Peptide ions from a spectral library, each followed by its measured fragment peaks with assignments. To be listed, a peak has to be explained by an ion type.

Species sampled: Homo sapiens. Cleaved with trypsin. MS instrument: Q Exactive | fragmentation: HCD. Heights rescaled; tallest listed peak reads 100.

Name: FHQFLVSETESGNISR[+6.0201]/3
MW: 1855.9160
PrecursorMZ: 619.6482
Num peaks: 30
101.072 24 imm(Q)
102.056 30 imm(E)
110.072 34 imm(H)
120.082 48 imm(F)
173.129 17 internal IS-CO
181.140 19 y1
187.110 10 internal VS
189.087 11 internal SE-CO
201.124 19 internal IS
213.087 22 internal ET-H2O
217.083 21 internal SE
231.098 15 internal ET
268.172 26 y2
285.135 40 b2
381.256 11 y3
389.218 11 internal QFL
413.197 32 b3
495.294 12 y4
534.251 12 y10-H2O^2
552.323 48 y5
560.262 32 b4
639.353 100 y6
673.350 55 b5
768.396 43 y7
772.409 28 b6
851.426 11 y8-H2O
869.448 41 y8
998.490 11 y9
1067.493 13 y10-H2O
1085.503 15 y10
Reliability: 99%

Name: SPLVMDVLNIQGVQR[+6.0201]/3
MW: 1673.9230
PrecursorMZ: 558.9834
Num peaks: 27
101.071 17 imm(Q)
104.053 9 imm(M)
157.097 9 a2
181.140 27 y1
183.150 10 internal PL-CO
185.092 9 b2
200.139 16 internal LN-CO
211.144 9 internal PL
228.135 21 internal LN
292.171 8 y2-NH3
298.178 23 b3
309.197 8 y2
310.212 13 internal PLV
369.248 8 a4
397.245 18 b4
408.266 9 y3
465.289 100 y4
528.281 9 b5
556.281 9 internal PLVMD
576.325 21 y5-NH3
593.348 77 y5
643.315 32 b6
706.433 29 y6
714.385 11 a7
742.381 33 b7
803.442 10 y7-NH3
820.477 33 y7
Reliability: 99%